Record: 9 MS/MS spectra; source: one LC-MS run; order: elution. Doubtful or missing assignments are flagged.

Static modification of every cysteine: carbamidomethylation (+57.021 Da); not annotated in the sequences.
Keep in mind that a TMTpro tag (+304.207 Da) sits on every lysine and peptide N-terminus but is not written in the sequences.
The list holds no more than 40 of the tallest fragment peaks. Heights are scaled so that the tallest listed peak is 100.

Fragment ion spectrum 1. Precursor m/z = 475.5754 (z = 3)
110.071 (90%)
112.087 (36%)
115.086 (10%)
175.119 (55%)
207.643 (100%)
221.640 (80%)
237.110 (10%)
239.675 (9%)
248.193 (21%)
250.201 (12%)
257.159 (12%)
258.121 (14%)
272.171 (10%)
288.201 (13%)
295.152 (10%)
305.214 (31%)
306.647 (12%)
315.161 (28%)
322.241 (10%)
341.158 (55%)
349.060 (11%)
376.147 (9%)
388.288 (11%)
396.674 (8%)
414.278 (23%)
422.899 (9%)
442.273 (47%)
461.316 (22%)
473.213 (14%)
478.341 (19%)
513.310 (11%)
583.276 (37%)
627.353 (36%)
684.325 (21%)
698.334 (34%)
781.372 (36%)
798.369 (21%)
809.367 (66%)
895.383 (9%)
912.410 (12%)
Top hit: HANNTAS[Dehydrated]MHR, probability 80%
Precursor neutral mass: 1423.704 Da
Matched peaks:
m/z 175.119: y1 +R
m/z 583.276: y5
m/z 684.325: y6 +T
m/z 798.369: y7 +N
m/z 912.410: y8 +N
m/z 442.273: b1 +H
m/z 221.640: b1++
m/z 513.310: b2 +A
m/z 257.159: b2++
m/z 627.353: b3 +N
m/z 295.152: y2-NH3
m/z 895.383: y8-NH3
m/z 414.278: a1
m/z 110.071: imm H
m/z 112.087: imm R-NH3
m/z 305.214: intact tag

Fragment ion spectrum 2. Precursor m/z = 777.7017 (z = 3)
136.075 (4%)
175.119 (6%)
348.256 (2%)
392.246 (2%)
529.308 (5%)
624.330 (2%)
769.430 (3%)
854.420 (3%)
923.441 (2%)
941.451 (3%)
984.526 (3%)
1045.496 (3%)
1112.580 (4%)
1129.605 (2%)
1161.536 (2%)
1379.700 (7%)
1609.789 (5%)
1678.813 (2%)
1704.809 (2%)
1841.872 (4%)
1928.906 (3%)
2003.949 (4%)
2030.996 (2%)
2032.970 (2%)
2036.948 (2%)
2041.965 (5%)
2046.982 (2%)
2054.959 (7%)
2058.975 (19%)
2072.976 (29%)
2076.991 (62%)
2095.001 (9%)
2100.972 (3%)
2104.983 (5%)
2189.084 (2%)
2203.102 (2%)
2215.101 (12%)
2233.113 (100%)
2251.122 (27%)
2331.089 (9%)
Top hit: SYS[Phospho]TESYGASQTRPVSAR, probability 85% or SYST[Phospho]ESYGASQTRPVSAR, probability 5%
Molecular formula: C89[13C]7H153N26[15N]2O37P
Bond coverage: 6 of 17
Precursor neutral mass: 2330.083 Da
Matched peaks under the best match:
m/z 175.119: y1 +R
m/z 529.308: y5
m/z 1129.605: y11
m/z 1379.700: y13 +SY
m/z 1609.789: y15 +TE
m/z 392.246: b1 +S
m/z 769.430: y7-NH3
m/z 984.526: y9-NH3
m/z 1112.580: y11-NH3
m/z 1678.813: y16-H3PO4
m/z 1841.872: y17-H3PO4
m/z 624.330: b3-H3PO4
m/z 854.420: b5-H3PO4
m/z 941.451: b6-H3PO4
m/z 1161.536: b8-H3PO4
m/z 1704.809: b13-H3PO4
m/z 2331.089: parent
m/z 136.075: imm Y

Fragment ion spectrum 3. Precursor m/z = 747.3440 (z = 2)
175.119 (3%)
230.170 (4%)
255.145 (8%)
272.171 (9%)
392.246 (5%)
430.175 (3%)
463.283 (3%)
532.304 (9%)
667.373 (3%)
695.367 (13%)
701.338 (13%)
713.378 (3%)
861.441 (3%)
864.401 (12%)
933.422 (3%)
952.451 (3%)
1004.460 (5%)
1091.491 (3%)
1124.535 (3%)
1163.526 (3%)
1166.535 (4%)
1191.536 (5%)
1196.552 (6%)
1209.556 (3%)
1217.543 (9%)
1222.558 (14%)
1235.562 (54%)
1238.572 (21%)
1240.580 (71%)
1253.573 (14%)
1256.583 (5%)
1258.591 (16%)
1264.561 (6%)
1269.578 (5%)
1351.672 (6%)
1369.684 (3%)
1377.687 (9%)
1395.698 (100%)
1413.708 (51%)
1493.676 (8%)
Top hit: SAS[Phospho]YPCATPR, probability 99%
Molecular formula: C54[13C]7H98N15[15N]2O22PS
Bond coverage: 6 of 9
Precursor neutral mass: 1492.673 Da
Matched peaks:
m/z 175.119: y1 +R
m/z 272.171: y2 +P
m/z 701.338: y6
m/z 864.401: y7 +Y
m/z 392.246: b1 +S
m/z 463.283: b2 +A
m/z 255.145: y2-NH3
m/z 933.422: y8-H3PO4
m/z 1004.460: y9-H3PO4
m/z 532.304: b3-H3PO4
m/z 695.367: b4-H3PO4
m/z 952.451: b6-H3PO4
m/z 1124.535: b8-H3PO4
m/z 1493.676: parent

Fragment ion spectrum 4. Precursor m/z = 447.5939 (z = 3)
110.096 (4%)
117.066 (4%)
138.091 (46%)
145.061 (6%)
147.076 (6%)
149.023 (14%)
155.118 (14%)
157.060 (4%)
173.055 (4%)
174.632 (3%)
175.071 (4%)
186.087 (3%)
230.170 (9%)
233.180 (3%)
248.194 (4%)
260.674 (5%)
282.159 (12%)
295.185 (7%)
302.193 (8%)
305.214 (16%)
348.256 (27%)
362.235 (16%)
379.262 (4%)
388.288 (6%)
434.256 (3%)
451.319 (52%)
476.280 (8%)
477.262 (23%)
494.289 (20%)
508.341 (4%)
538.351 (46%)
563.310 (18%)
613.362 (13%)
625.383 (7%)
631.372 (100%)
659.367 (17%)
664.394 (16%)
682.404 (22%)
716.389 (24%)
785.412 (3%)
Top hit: GDS[Dehydrated]IGSSK, probability 85%
Molecular formula: C45[13C]14H99N11[15N]4O19
Bond coverage: 6 of 7
Protein's organism: Rattus norvegicus
Precursor neutral mass: 1339.760 Da
Matched peaks:
m/z 451.319: y1 +K
m/z 538.351: y2 +S
m/z 625.383: y3 +S
m/z 682.404: y4 +G
m/z 362.235: b1 +G
m/z 477.262: b2 +D
m/z 659.367: b4 +S[Dehydrated]I
m/z 716.389: b5 +G
m/z 260.674: y2-H2O++
m/z 664.394: y4-H2O
m/z 785.412: b6-H2O
m/z 631.372: a4
m/z 305.214: intact tag

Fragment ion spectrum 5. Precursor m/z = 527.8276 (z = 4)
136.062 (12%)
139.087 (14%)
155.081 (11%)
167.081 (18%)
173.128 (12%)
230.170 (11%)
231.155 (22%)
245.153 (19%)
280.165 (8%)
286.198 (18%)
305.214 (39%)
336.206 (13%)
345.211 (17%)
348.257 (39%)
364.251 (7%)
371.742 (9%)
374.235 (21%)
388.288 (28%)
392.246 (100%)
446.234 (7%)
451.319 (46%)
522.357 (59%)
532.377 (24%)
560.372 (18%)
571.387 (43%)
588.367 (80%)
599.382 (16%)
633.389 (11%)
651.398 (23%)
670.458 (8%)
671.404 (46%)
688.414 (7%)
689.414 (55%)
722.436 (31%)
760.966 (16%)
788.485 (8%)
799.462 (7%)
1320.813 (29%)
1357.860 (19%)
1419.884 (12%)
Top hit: SPVTVKS[Dehydrated]PAEAK, probability 85%
Molecular formula: C77[13C]21H165N17[15N]6O26
Bond coverage: 8 of 11
Protein's organism: Rattus norvegicus
Precursor neutral mass: 2107.281 Da
Matched peaks:
m/z 451.319: y1 +K
m/z 522.357: y2 +A
m/z 651.398: y3 +E
m/z 722.436: y4 +A
m/z 1320.813: y7 +KS[Dehydrated]P
m/z 1419.884: y8 +V
m/z 760.966: y9++ +T
m/z 392.246: b1 +S
m/z 588.367: b3 +PV
m/z 689.414: b4 +T
m/z 788.485: b5 +V
m/z 633.389: y3-H2O
m/z 671.404: b4-H2O
m/z 364.251: a1
m/z 560.372: a3
m/z 139.087: int S[Dehydrated]P-CO
m/z 167.081: int S[Dehydrated]P
m/z 532.377: int VK
m/z 599.382: int KS[Dehydrated]P
m/z 305.214: intact tag

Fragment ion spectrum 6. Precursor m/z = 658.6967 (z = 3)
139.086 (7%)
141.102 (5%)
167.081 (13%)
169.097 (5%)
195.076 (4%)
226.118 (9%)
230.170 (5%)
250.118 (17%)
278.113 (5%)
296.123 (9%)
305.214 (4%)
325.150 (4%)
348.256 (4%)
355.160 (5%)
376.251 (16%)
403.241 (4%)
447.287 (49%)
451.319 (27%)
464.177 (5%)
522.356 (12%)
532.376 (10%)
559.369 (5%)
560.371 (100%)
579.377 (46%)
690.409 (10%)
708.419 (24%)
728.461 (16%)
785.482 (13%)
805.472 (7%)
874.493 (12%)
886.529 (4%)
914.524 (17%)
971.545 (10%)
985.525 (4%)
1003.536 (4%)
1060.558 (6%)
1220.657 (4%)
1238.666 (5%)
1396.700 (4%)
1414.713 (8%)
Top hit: AALPAGEGES[Dehydrated]PEGAK, probability 85% or AALPAGEGE[Dehydrated]SPEGAK, probability 5%
Molecular formula: C74[13C]14H142N18[15N]4O28
Bond coverage: 13 of 14
Protein's organism: Rattus norvegicus
Precursor neutral mass: 1973.068 Da
Matched peaks under the best match:
m/z 451.319: y1 +K
m/z 522.356: y2 +A
m/z 579.377: y3 +G
m/z 708.419: y4 +E
m/z 805.472: y5 +P
m/z 403.241: y5++
m/z 874.493: y6 +S[Dehydrated]
m/z 1003.536: y7 +E
m/z 1060.558: y8 +G
m/z 1414.713: y12
m/z 376.251: b1 +A
m/z 447.287: b2 +A
m/z 560.371: b3 +L
m/z 728.461: b5 +PA
m/z 785.482: b6 +G
m/z 914.524: b7 +E
m/z 971.545: b8 +G
m/z 690.409: y4-H2O
m/z 985.525: y7-H2O
m/z 1396.700: y12-H2O
m/z 348.256: a1
m/z 532.376: a3
m/z 886.529: a7
m/z 139.086: int S[Dehydrated]P-CO
m/z 141.102: int PA-CO
m/z 167.081: int S[Dehydrated]P
m/z 169.097: int PA
m/z 226.118: int PAG
m/z 278.113: int ES[Dehydrated]P-H2O
m/z 296.123: int ES[Dehydrated]P
m/z 355.160: int PAGE
m/z 305.214: intact tag

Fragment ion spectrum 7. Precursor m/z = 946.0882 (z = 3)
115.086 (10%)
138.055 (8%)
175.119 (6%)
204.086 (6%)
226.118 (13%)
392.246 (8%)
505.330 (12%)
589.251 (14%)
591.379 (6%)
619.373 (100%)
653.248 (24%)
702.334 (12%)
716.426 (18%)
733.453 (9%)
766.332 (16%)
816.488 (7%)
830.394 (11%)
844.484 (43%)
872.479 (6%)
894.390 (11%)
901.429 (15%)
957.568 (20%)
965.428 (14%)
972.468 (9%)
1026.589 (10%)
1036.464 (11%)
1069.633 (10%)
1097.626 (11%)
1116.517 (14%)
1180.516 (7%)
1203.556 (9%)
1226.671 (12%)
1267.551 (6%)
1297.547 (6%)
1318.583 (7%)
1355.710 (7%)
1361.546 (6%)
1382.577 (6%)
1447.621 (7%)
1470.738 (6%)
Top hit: SLNPQIS[Phospho]AEEDSGSAAQLGM[Oxidation]CNR as its M+1 isotope, probability 99%
Molecular formula: C104[13C]7H185N32[15N]2O46PS2
Bond coverage: 15 of 22
Protein's organism: Rattus norvegicus
Precursor neutral mass: 2835.243 Da (M+1 peak)
Matched peaks:
m/z 175.119: y1 +R
m/z 653.248: y5
m/z 766.332: y6 +L
m/z 894.390: y7 +Q
m/z 965.428: y8 +A
m/z 1036.464: y9 +A
m/z 1180.516: y11 +GS
m/z 1267.551: y12 +S
m/z 1382.577: y13 +D
m/z 392.246: b1 +S
m/z 505.330: b2 +L
m/z 619.373: b3 +N
m/z 716.426: b4 +P
m/z 844.484: b5 +Q
m/z 957.568: b6 +I
m/z 589.251: y5-CH4SO
m/z 702.334: y6-CH4SO
m/z 830.394: y7-CH4SO
m/z 901.429: y8-CH4SO
m/z 972.468: y9-CH4SO
m/z 1116.517: y11-CH4SO
m/z 1203.556: y12-CH4SO
m/z 1318.583: y13-CH4SO
m/z 1447.621: y14-CH4SO
m/z 1026.589: b7-H3PO4
m/z 1097.626: b8-H3PO4
m/z 1226.671: b9-H3PO4
m/z 1355.710: b10-H3PO4
m/z 1470.738: b11-H3PO4
m/z 591.379: a3
m/z 816.488: a5
m/z 226.118: int PQ

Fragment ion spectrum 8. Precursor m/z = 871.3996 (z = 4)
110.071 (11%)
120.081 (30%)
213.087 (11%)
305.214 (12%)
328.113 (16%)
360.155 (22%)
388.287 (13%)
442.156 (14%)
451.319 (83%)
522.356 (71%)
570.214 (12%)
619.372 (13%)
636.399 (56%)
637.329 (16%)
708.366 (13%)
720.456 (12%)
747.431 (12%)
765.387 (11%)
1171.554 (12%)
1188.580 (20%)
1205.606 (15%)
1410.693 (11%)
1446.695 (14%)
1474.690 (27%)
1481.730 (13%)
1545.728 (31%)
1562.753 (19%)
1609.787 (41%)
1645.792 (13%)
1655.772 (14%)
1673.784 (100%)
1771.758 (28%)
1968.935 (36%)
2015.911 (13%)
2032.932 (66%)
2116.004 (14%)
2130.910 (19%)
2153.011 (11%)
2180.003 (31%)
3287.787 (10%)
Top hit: M[Oxidation]GQAGSTIS[Phospho]N[Deamidated]SHAQPFDFPDDNQNAK, probability 90%
Molecular formula: C132[13C]14H223N36[15N]4O54PS
Bond coverage: 9 of 25
Protein's organism: Rattus norvegicus
Precursor neutral mass: 3481.569 Da
Matched peaks:
m/z 451.319: y1 +K
m/z 522.356: y2 +A
m/z 636.399: y3 +N
m/z 1205.606: y8
m/z 637.329: b3 +M[Oxidation]GQ
m/z 708.366: b4 +A
m/z 765.387: b5 +G
m/z 1771.758: b14
m/z 2130.910: b17 +PFD
m/z 619.372: y3-NH3
m/z 747.431: y4-NH3
m/z 1188.580: y8-NH3
m/z 1474.690: b12-H3PO4
m/z 1545.728: b13-H3PO4
m/z 1673.784: b14-H3PO4
m/z 2032.932: b17-H3PO4
m/z 2180.003: b18-H3PO4
m/z 213.087: int PD
m/z 328.113: int PDD
m/z 360.155: int PFD
m/z 442.156: int PDDN
m/z 570.214: int PDDNQ
m/z 110.071: imm H
m/z 120.081: imm F
m/z 305.214: intact tag

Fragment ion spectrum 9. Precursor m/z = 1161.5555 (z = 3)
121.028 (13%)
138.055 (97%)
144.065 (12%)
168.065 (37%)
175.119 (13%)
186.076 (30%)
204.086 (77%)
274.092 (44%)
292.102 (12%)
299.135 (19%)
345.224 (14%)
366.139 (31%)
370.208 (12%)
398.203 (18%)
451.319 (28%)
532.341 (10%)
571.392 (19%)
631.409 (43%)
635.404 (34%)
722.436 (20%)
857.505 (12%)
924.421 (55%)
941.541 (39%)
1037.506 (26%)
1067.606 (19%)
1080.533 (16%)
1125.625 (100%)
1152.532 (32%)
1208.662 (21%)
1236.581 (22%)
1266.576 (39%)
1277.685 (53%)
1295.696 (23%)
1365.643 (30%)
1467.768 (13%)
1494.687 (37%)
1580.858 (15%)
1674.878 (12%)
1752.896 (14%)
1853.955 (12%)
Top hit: DTSSNDIN[Deamidated]GGVEPTPSNVS[Phospho]TPSPSADLLGLR, probability 90%
Molecular formula: C136[13C]7H234N37[15N]2O59P
Bond coverage: 11 of 30
Protein's organism: Rattus norvegicus
Precursor neutral mass: 3481.645 Da
Matched peaks:
m/z 175.119: y1 +R
m/z 345.224: y3 +GL
m/z 571.392: y5 +LL
m/z 941.541: y9
m/z 1125.625: y11 +PS
m/z 924.421: b6
m/z 1037.506: b7 +I
m/z 1152.532: b8 +N[Deamidated]
m/z 1266.576: b10 +GG
m/z 1365.643: b11 +V
m/z 1494.687: b12 +E
m/z 1208.662: y12-H2O
m/z 1295.696: y13-H3PO4
m/z 299.135: int PSN
m/z 398.203: int PSNV

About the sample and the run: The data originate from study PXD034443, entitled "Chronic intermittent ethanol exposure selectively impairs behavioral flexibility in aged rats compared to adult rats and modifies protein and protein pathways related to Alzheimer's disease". Sample species: Rattus norvegicus. Conditions of this sample: material: hippocampus; time: aged (70 weeks old at start); extract: phosphopeptide enrichment; tmt mix: ethanol gavage and water gavage rats; fraction: 5. Proteolysis was carried out with trypsin. Instrument for these spectra: Q Exactive HF.